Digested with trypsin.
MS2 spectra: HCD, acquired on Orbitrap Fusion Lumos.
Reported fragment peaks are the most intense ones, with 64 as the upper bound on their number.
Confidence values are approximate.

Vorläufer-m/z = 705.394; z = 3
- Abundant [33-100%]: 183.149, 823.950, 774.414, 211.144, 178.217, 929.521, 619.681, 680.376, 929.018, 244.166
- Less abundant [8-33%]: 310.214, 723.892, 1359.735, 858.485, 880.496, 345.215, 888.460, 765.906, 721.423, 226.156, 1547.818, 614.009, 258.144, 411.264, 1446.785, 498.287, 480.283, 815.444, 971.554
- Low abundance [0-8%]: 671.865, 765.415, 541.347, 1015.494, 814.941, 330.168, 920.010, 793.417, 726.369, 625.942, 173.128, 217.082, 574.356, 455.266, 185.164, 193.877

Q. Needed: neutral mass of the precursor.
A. 2113.160 Da, i.e. (m/z − 1.00728) × 3.

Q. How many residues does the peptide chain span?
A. 19 residues long.

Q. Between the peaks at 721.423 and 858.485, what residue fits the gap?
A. The two peaks differ by 137.062; this matches histidine (H), residue mass 137.059.

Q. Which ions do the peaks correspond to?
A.
ion	m/z
int. IP-CO	183.149
int. IP	211.144
y2-H2O	226.156
y2	244.166
b3	258.144
int. PIV	310.214
y3	345.215
int. PIVT	411.264
y5	574.356
y16 3+	619.681
y11-NH3 2+	671.865
y11 2+	680.376
y6	721.423
y12 2+	723.892
y13-H2O 2+	765.415
y13-NH3 2+	765.906
y13 2+	774.414
y14-H2O 2+	814.941
y14-NH3 2+	815.444
y14 2+	823.950
y7	858.485
y15 2+	880.496
y16-H2O 2+	920.010
y16 2+	929.018
y16 2+ M+1	929.521
y11	1359.735
y12	1446.785
y13	1547.818

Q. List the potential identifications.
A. SGIPIVTSPYQIHFTKTPK
ID confidence: near certain
Competing matches: -